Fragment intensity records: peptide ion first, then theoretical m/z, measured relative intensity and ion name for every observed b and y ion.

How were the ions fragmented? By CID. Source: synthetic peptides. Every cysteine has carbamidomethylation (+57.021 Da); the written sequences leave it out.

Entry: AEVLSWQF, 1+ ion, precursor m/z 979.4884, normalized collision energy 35
```
294.145 <40> (y(2)+)
300.155 <60> (b(3)+)
413.239 <80> (b(4)+)
480.224 <200> (y(3)+)
500.271 <140> (b(5)+)
567.256 <210> (y(4)+)
680.340 <240> (y(5)+)
686.351 <859> (b(6)+)
779.409 <290> (y(6)+)
814.409 <999> (b(7)+)
```

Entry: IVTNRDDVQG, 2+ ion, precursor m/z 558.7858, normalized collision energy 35
```
204.098 <70> (y(2)+)
213.160 <80> (b(2)+)
303.166 <20> (y(3)+)
314.207 <20> (b(3)+)
402.186 <30> (y(7)++)
407.706 <20> (b(7)++)
452.710 <60> (y(8)++)
457.241 <120> (b(8)++)
502.244 <10> (y(9)++)
521.270 <999> (b(9)++)
533.220 <20> (y(5)+)
584.352 <30> (b(5)+)
689.321 <10> (y(6)+)
699.378 <30> (b(6)+)
803.364 <30> (y(7)+)
814.405 <70> (b(7)+)
904.412 <330> (y(8)+)
913.474 <420> (b(8)+)
```

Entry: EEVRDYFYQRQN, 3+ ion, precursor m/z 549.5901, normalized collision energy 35
```
209.114 <12> (y(3)++)
259.092 <25> (b(2)+)
261.119 <99> (y(2)+)
273.143 <86> (y(4)++)
315.148 <25> (b(5)++)
354.675 <801> (y(5)++)
358.161 <12> (b(3)+)
396.680 <25> (b(6)++)
417.220 <604> (y(3)+)
428.209 <407> (y(6)++)
470.214 <160> (b(7)++)
509.741 <629> (y(7)++)
514.262 <148> (b(4)+)
545.279 <136> (y(4)+)
567.254 <25> (y(8)++)
615.775 <123> (b(9)++)
629.289 <234> (b(5)+)
645.305 <185> (y(9)++)
693.826 <136> (b(10)++)
694.839 <234> (y(10)++)
708.342 <999> (y(5)+)
757.855 <506> (b(11)++)
759.360 <160> (y(11)++)
792.352 <62> (b(6)+)
855.411 <197> (y(6)+)
939.421 <99> (b(7)+)
```

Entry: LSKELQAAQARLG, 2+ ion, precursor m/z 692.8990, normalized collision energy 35
```
329.218 <50> (b(3)+)
345.224 <200> (y(3)+)
416.262 <400> (y(4)+)
458.261 <450> (b(4)+)
528.793 <50> (y(10)++)
544.320 <599> (y(5)+)
571.345 <400> (b(5)+)
592.841 <999> (y(11)++)
598.841 <599> (b(11)++)
615.357 <799> (y(6)+)
636.357 <549> (y(12)++)
655.383 <649> (b(12)++)
686.394 <450> (y(7)+)
699.404 <100> (b(6)+)
770.441 <300> (b(7)+)
814.453 <999> (y(8)+)
841.478 <300> (b(8)+)
927.537 <999> (y(9)+)
969.536 <200> (b(9)+)
1040.573 <150> (b(10)+)
1056.580 <749> (y(10)+)
```

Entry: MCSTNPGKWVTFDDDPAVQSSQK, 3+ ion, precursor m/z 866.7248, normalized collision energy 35
```
275.171 <30> (y(2)+)
292.078 <50> (b(2)+)
362.203 <60> (y(3)+)
379.110 <30> (b(3)+)
422.730 <160> (y(8)++)
438.689 <10> (b(8)++)
449.235 <260> (y(4)+)
480.158 <40> (b(4)+)
531.728 <20> (b(9)++)
537.757 <10> (y(10)++)
577.294 <490> (y(5)+)
581.263 <130> (b(10)++)
594.201 <280> (b(5)+)
595.270 <80> (y(11)++)
631.786 <100> (b(11)++)
668.804 <240> (y(12)++)
676.362 <180> (y(6)+)
691.254 <50> (b(6)+)
705.321 <140> (b(12)++)
719.328 <210> (y(13)++)
747.400 <70> (y(7)+)
748.275 <80> (b(7)+)
762.834 <230> (b(13)++)
768.862 <50> (y(14)++)
820.348 <330> (b(14)++)
844.452 <999> (y(8)+)
876.370 <60> (b(8)+)
877.861 <150> (b(15)++)
926.387 <40> (b(16)++)
954.460 <40> (y(17)++)
959.479 <230> (y(9)+)
961.906 <90> (b(17)++)
1002.987 <340> (y(18)++)
1011.440 <430> (b(18)++)
1060.008 <160> (y(19)++)
1062.450 <90> (b(9)+)
1074.506 <340> (y(10)+)
1075.469 <599> (b(19)++)
1110.532 <140> (y(20)++)
1118.985 <60> (b(20)++)
1154.048 <539> (y(21)++)
1161.518 <460> (b(10)+)
1162.502 <290> (b(21)++)
1189.533 <330> (y(11)+)
1226.531 <210> (b(22)++)
1234.063 <40> (y(22)++)
1262.566 <110> (b(11)+)
1336.602 <220> (y(12)+)
1409.634 <20> (b(12)+)
1437.649 <270> (y(13)+)
1754.715 <50> (b(15)+)
```

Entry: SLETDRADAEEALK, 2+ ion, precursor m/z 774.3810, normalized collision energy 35
```
260.197 <80> (y(2)+)
330.166 <90> (b(3)+)
331.234 <170> (y(3)+)
431.214 <20> (b(4)+)
444.707 <10> (b(8)++)
460.277 <210> (y(4)+)
480.225 <20> (b(9)++)
501.764 <250> (y(9)++)
544.746 <50> (b(10)++)
546.241 <40> (b(5)+)
559.278 <50> (y(10)++)
589.319 <60> (y(5)+)
609.802 <330> (y(11)++)
644.786 <70> (b(12)++)
660.356 <619> (y(6)+)
674.323 <100> (y(12)++)
701.328 <30> (b(13)++)
702.342 <130> (b(6)+)
730.865 <70> (y(13)++)
846.420 <100> (y(8)+)
888.406 <999> (b(8)+)
959.443 <210> (b(9)+)
1002.521 <220> (y(9)+)
1088.485 <539> (b(10)+)
1117.548 <20> (y(10)+)
1217.528 <460> (b(11)+)
1218.596 <250> (y(11)+)
1288.565 <699> (b(12)+)
1347.639 <30> (y(12)+)
1401.649 <679> (b(13)+)
```

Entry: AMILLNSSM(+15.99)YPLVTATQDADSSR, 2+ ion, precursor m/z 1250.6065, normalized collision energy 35
```
349.183 <10> (y(3)+)
429.253 <30> (b(4)+)
464.210 <30> (y(4)+)
535.247 <60> (y(5)+)
542.337 <30> (b(5)+)
650.274 <110> (y(6)+)
656.380 <20> (b(6)+)
743.412 <30> (b(7)+)
762.370 <10> (y(14)++)
778.333 <80> (y(7)+)
830.444 <10> (b(8)+)
879.380 <260> (y(8)+)
922.920 <10> (y(17)++)
950.417 <320> (y(9)+)
977.479 <50> (b(9)+)
979.942 <30> (y(18)++)
1036.484 <70> (y(19)++)
1051.465 <999> (y(10)+)
1093.026 <70> (y(20)++)
1140.543 <220> (b(10)+)
1149.568 <20> (y(21)++)
1150.533 <260> (y(11)+)
1215.088 <10> (y(22)++)
1237.596 <30> (b(11)+)
1263.618 <20> (y(12)+)
1350.680 <80> (b(12)+)
1360.670 <809> (y(13)+)
1449.748 <260> (b(13)+)
1523.734 <270> (y(14)+)
1550.796 <60> (b(14)+)
1621.833 <40> (b(15)+)
1670.769 <60> (y(15)+)
1722.880 <30> (b(16)+)
1757.801 <100> (y(16)+)
1844.833 <90> (y(17)+)
1850.939 <40> (b(17)+)
1958.876 <80> (y(18)+)
1965.966 <20> (b(18)+)
```

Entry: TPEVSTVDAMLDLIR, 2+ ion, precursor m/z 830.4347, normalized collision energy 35
```
288.203 <20> (y(2)+)
328.150 <120> (b(3)+)
401.287 <120> (y(3)+)
427.219 <200> (b(4)+)
514.251 <70> (b(5)+)
516.314 <190> (y(4)+)
615.298 <30> (b(6)+)
617.329 <20> (y(11)++)
629.398 <190> (y(5)+)
666.863 <20> (y(12)++)
714.367 <110> (b(7)+)
731.385 <30> (y(13)++)
760.439 <210> (y(6)+)
779.911 <190> (y(14)++)
900.431 <40> (b(9)+)
946.503 <999> (y(8)+)
1031.471 <40> (b(10)+)
1045.571 <410> (y(9)+)
1144.555 <60> (b(11)+)
1146.619 <370> (y(10)+)
1233.651 <819> (y(11)+)
1259.582 <60> (b(12)+)
1332.719 <160> (y(12)+)
1372.667 <20> (b(13)+)
1461.762 <60> (y(13)+)
1485.750 <30> (b(14)+)
```